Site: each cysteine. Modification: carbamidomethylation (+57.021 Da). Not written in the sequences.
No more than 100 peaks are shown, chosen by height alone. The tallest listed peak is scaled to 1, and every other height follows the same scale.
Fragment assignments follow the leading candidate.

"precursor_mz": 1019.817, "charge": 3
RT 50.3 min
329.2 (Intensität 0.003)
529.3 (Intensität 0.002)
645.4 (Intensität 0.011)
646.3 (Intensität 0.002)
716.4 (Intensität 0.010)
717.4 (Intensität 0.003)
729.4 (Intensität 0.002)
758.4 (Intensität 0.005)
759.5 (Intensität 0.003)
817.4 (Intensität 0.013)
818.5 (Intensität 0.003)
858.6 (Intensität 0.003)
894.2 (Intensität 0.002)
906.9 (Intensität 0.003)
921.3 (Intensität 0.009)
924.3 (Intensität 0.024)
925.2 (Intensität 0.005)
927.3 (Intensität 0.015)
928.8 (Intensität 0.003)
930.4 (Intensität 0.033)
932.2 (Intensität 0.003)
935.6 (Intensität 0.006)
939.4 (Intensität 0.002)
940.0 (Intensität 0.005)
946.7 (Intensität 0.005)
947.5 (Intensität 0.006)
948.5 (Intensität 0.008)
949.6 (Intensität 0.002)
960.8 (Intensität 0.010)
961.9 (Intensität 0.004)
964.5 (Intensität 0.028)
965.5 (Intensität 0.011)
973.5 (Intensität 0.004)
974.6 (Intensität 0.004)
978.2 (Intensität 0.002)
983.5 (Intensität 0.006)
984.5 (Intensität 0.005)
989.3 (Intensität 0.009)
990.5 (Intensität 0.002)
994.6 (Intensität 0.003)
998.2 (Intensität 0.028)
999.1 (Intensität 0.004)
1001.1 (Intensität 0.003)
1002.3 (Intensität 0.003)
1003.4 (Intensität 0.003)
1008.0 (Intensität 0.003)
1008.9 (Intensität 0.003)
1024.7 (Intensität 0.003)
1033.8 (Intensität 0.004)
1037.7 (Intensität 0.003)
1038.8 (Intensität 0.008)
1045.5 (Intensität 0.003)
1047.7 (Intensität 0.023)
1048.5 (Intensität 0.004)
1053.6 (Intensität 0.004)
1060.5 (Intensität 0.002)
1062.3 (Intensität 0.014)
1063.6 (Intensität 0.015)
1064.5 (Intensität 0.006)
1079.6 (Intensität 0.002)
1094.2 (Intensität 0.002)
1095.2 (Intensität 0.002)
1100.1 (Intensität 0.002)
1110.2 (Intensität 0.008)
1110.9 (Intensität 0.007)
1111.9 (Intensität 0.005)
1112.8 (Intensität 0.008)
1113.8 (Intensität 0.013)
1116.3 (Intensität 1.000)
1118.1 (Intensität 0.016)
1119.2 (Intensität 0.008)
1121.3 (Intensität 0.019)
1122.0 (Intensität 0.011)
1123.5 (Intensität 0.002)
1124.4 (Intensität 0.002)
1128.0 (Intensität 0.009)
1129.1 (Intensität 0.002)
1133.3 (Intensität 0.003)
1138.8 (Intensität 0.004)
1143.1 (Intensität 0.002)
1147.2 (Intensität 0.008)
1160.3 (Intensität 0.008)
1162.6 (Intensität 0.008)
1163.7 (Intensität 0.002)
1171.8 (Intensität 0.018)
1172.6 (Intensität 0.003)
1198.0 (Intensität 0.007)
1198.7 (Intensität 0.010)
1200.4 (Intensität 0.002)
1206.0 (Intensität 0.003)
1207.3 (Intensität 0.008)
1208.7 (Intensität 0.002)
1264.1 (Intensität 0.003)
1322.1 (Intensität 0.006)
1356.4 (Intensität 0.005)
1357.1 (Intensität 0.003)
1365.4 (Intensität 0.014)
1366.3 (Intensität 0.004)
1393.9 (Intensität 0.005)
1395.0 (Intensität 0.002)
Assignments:
964.5 y9
998.2 b17^2
1047.7 b18^2 +V
965.5 y9 13C
Candidate sequences:
- SYWQSLGISPFHEYAEVVFTANDSGPR (0.90)
Modifications: none; Elemental formula: C140H197N35O43; Cleavages seen: 2 of 26; Source protein: Transthyretin (TTR, F6UL68); Taxon: Equus caballus; Measured neutral mass: 3056.429 Da

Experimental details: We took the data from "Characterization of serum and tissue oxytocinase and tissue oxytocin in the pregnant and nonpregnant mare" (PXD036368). organism=Equus caballus. The study characterizes oxytocinase (LNPEP) and oxytocin (OXT) in mares across reproductive states and tissues. For LC-MS/MS, SDS-PAGE gel bands at the expected molecular weights of LNPEP (about 115-150 kDa) and OXT (about 10-17 kDa) were excised from equine tissue extracts to confirm protein identity. Tissue homogenized in RIPA buffer, SDS-PAGE, gel bands excised, in-gel trypsin digestion; nanoLC on PepMap C18 with a 60 min gradient, Orbitrap Fusion positive mode, DDA with CID ion-trap MS/MS. Protease: trypsin. The measurements were made on Orbitrap Fusion. The fragment scans are low resolution (about ±0.5 m/z).